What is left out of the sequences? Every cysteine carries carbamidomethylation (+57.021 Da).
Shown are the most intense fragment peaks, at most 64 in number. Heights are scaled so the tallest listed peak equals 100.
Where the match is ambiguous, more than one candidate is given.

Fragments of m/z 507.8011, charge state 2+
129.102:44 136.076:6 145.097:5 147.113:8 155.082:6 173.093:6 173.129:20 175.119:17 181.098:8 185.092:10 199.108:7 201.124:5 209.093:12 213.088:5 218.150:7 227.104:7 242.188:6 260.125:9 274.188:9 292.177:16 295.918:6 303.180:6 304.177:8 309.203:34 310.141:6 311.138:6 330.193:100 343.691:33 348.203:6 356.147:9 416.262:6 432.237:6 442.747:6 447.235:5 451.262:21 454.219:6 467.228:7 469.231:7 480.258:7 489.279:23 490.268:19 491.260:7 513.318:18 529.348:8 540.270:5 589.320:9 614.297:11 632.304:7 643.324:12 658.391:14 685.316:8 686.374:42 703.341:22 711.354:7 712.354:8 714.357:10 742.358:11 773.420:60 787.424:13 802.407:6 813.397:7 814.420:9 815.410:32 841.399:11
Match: LKDELLRQ
Reliability: 0.99
Alternative assignments: none found
Calculated monoisotopic mass: 1013.5869 Da | Mass error: +0.7 ppm | Intensity explained: 16% | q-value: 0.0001 | Source protein: Conserved protein (Rv0831c, O53842) | Protein's organism: Mycobacterium tuberculosis
Fragment annotation:
- y2, 303.18
- y3, 416.26
- y4, 529.35
- y5, 658.39
- y6, 773.42
- y7++, 451.26
- b2, 242.19
- y7-NH3++, 442.75
- b4-NH3, 469.23
- b6-NH3++, 348.20

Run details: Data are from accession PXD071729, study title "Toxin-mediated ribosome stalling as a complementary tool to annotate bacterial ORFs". The sample material stems from Mycobacterium tuberculosis H37Rv. Proteolysis: trypsin. MS instrument: Orbitrap Eclipse.